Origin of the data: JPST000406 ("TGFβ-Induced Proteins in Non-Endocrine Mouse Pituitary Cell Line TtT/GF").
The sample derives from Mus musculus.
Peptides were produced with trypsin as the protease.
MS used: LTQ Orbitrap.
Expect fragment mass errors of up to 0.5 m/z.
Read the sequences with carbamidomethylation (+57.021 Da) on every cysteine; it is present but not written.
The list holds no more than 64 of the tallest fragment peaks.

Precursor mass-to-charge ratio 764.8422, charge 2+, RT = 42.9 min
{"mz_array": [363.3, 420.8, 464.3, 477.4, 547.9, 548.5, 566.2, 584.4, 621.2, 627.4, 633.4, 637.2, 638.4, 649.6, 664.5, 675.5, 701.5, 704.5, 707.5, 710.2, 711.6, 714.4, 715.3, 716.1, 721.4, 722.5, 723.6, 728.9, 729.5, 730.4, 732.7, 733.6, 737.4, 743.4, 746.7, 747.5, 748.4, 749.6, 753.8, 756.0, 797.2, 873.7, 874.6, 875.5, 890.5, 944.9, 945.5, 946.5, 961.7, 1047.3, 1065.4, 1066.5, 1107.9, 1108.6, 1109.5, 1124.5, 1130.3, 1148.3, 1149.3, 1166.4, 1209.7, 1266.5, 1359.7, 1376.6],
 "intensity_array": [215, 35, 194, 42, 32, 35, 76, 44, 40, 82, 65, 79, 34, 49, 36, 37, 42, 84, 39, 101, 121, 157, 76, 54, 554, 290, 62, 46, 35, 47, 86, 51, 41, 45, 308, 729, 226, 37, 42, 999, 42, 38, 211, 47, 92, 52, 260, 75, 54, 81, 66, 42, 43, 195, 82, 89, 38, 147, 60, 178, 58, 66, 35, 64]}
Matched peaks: 363.3 y3; 464.3 y4; 627.4 y5; 714.4 y6; 874.6 y7; 945.5 y8; 1108.6 y9; 1209.7 y10; 584.4 b5; 1065.4 b9; 1166.4 b10; 1376.6 b12; 566.2 b5-H2O; 637.2 b6-H2O; 797.2 b7-H2O; 1047.3 b9-H2O; 756.0 prec-H2O^2+; 638.4 b6-H2O iso1; 715.3 y6 iso1; 875.5 y7 iso1; 946.5 y8 iso1; 1066.5 b9 iso1; 1109.5 y9 iso1
Ranking:
1. M(+15.99)DGTYACSYTPLK(+6.02): 99%
PTMs: oxidation on M1 and a heavy SILAC label on K13 | Molecular formula: C59[13C]6H99N15O23S2 | Calculated mass: 1527.6681 Da | Precursor mass error: +1.1 ppm | Bond coverage: 9 of 12 | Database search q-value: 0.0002 | Protein match: Filamin-B (Flnb, Q80X90) | Position in protein: 700-712 | Protein's organism: Mus musculus | Order taken from the database: M1-G3, P11-L12